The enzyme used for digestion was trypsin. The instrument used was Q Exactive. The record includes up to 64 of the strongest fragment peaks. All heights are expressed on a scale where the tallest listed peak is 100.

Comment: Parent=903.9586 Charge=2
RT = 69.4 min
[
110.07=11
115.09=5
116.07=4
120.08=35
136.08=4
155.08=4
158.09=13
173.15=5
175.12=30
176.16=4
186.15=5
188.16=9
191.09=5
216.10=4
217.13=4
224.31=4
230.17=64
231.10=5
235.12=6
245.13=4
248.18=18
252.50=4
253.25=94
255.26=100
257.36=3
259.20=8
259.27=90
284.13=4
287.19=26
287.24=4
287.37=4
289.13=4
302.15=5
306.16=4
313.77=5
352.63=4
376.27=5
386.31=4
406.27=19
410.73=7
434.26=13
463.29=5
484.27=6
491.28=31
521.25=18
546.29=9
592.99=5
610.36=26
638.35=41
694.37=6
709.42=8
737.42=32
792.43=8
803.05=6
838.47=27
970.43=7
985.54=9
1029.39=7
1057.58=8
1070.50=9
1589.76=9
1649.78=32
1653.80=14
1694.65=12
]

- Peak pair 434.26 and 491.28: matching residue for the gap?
  For a gap of 57.02, the match is glycine (G), with residue mass 57.02.

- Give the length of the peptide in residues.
  14 residues long.

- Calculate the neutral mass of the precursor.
  Multiplying (m/z − 1.00728) by 2 gives a neutral mass of 1805.903 Da.

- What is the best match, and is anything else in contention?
  (+229.16)-GFGFVTFATEQSMR, firm, 99%

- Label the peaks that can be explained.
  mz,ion
120.08,F immonium
158.09,y1-NH3
175.12,y1
230.17,intact tag
259.20,a1
287.19,b1
289.13,y2-NH3
306.16,y2
406.27,a2
434.26,b2
463.29,a3
491.28,b3
521.25,y4
610.36,a4
638.35,b4
709.42,a5
737.42,b5
838.47,b6
985.54,b7
1070.50,y9

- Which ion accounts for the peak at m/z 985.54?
  m/z 985.54, ion b7, the first 7 residues (GFGFVTF), charge 1+.